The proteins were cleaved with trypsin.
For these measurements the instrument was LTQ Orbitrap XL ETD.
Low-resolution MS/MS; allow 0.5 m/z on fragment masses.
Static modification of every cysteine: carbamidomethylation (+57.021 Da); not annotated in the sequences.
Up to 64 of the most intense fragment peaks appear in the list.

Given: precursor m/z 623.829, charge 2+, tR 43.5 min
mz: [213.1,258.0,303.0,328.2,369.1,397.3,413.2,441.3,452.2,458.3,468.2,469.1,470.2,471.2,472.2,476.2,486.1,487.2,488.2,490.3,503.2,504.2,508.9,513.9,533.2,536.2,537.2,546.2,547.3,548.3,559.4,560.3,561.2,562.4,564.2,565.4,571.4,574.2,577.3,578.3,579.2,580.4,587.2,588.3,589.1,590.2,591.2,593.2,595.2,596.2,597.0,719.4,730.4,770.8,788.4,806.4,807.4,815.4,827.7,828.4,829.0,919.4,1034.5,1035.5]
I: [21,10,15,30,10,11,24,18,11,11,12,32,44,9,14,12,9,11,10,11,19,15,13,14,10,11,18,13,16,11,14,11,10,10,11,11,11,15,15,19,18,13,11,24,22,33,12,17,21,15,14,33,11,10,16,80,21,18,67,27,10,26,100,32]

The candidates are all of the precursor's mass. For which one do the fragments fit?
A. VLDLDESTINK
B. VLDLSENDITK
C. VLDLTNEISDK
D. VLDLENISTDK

Answer B: VLDLSENDITK.

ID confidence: confident
Fragment matches:
ion	m/z
y(9)	1034.5
y(7)	806.4
y(6)	719.4
y(5)	590.2
y(9)+i	1035.5
b(3)	328.2
y(8)	919.4
a(4)	413.2
y(7)+i	807.4
b(2)	213.1
b(4)	441.3
y(7)-H2O	788.4
y(10)(2+)	574.2
y(5)+i	591.2
y(4)	476.2
y(4)-H2O	458.3